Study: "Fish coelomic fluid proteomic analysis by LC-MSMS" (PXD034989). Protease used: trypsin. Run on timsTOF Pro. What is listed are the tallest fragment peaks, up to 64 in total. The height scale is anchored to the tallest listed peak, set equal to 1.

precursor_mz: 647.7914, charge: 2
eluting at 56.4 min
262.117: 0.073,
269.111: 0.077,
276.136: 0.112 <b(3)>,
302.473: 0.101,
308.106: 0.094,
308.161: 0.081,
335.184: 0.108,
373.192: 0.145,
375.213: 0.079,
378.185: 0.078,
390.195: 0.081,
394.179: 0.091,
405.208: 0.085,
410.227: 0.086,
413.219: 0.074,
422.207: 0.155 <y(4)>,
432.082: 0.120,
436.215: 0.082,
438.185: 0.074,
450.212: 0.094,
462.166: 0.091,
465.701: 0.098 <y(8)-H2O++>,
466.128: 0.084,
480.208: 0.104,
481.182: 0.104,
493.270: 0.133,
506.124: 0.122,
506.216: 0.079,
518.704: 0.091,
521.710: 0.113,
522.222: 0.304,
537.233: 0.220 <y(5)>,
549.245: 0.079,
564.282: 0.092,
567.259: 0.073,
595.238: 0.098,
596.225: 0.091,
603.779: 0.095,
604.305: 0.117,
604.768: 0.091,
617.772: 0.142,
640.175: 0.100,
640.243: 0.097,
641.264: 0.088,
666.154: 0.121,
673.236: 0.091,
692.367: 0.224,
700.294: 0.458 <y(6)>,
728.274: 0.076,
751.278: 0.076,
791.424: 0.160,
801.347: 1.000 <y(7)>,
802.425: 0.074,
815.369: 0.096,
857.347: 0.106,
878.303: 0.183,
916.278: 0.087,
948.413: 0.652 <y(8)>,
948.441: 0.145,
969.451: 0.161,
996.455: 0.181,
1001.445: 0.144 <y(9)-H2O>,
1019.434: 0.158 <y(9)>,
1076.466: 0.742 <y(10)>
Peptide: AFGAFTYDSMGK (high, 99%)
Calculated monoisotopic mass: 1293.5700 Da
Precursor mass error: -1.3 ppm
Intensity explained: 39%
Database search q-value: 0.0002
From protein: Ependymin-1-like (epd, A0A8D0ARR3)
Position in protein: 45-56
Precursor neutral mass: 1293.568 Da
Residues whose order the peaks leave open: A1-F2, S9-K12